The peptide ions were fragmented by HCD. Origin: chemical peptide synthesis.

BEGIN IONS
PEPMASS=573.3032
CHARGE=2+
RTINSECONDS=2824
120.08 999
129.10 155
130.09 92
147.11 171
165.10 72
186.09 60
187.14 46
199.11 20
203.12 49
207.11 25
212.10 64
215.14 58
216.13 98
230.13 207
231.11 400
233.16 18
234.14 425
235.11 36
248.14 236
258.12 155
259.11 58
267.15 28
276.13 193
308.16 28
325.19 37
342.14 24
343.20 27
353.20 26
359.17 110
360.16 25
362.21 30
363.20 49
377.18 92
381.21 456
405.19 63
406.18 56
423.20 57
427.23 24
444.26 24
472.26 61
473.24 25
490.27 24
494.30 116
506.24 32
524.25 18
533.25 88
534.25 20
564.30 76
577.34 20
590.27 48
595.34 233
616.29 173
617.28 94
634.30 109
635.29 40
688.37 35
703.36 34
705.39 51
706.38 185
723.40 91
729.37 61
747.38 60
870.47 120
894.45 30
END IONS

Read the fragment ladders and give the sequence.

Precursor record: m/z 573.3032 | charge 2+ | neutral mass 1144.592 Da.

y ladder, starting at 19.018 for water plus a proton, read from the C-terminus:
y1 147.11: +128.09 = K
y2 234.14: +87.03 = S
y3 381.21: +147.07 = F
y4 494.30: +113.09 = L/I
y5 595.34: +101.04 = T
y6 723.40: +128.06 = Q
y7 870.47: +147.07 = F
Between the last y ion and the whole peptide (MH+): 275.13 = a gap, perhaps F + Q, or K + M(+15.99)

Beginning at a proton (1.007), read the b ions from the N-terminus:
b2 276.13: +275.12 = a gap, perhaps F + Q, or K + M(+15.99)
b3 423.20: +147.07 = F

So far the sequence reads [gap 275.12]FQTLFSK, with masses in place of the unread parts. Any L could be I.

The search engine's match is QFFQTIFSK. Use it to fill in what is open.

The gap of 275.12 is QF, calculated 275.127.
The peptide's calculated mass is 1144.592 Da.

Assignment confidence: near certain, 99%
Assignments:
y(1): 147.11
y(2): 234.14
y(3): 381.21
y(4): 494.30
y(5): 595.34
y(6): 723.40
y(6)++: 362.21
y(7): 870.47
b(2): 276.13
b(3): 423.20
y(1)-H2O: 129.10
y(1)-NH3: 130.09
y(2)-H2O: 216.13
y(3)-H2O: 363.20
y(5)-H2O: 577.34
y(6)-H2O: 705.39
y(6)-NH3: 706.38
y(6)-H2O++: 353.20
y(7)-NH3++: 427.23
b(2)-H2O: 258.12
b(2)-NH3: 259.11
b(3)-H2O: 405.19
b(3)-NH3: 406.18
b(4)-H2O: 533.25
b(5)-H2O: 634.30
b(6)-H2O: 747.38
b(7)-H2O: 894.45
a(2): 248.14
p-H2O++: 564.30
int TI-CO: 187.14
int FS-CO: 207.11
int TI: 215.14
int FS: 235.11
int QTI-H2O: 325.19
int QTI: 343.20
int FQT-H2O: 359.17
int FQT: 377.18
int FQTI: 490.27
int FFQT: 524.25
imm F: 120.08